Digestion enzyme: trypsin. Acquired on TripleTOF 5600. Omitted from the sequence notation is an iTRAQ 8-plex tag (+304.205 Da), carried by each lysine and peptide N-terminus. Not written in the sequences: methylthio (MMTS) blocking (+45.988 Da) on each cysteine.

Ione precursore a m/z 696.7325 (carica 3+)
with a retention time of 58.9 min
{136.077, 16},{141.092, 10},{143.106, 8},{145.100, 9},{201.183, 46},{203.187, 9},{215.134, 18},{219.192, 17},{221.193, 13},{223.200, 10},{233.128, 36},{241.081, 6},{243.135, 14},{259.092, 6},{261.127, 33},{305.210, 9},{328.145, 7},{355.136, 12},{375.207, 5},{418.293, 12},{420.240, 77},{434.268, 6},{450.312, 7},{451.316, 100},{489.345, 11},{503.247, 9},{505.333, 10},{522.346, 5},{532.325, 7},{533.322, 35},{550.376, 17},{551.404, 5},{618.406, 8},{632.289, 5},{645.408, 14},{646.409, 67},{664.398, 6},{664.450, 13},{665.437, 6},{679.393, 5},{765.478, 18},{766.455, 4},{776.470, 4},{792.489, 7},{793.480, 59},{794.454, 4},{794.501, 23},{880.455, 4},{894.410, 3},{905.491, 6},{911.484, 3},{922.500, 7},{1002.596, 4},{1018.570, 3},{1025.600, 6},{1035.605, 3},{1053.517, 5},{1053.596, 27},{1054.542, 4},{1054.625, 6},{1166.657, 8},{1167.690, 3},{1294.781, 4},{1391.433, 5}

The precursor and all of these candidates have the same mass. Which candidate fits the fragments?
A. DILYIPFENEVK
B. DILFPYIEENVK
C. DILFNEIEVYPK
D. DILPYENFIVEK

Candidate B, DILFPYIEENVK.

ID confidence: 0.99
Peaks accounted for:
136.077: Imm-Y
241.081: internal EE-H2O
243.135: internal IE
259.092: internal EE
305.210: intact tag
420.240: b1
451.316: y1
503.247: internal PYIE
505.333: a2
533.322: b2
550.376: y2
618.406: a3
632.289: internal PYIEE
646.409: b3
765.478: a4
793.480: b4
905.491: y5-NH3
922.500: y5
1018.570: y6-NH3
1025.600: a6
1035.605: y6
1053.596: b6
1166.657: b7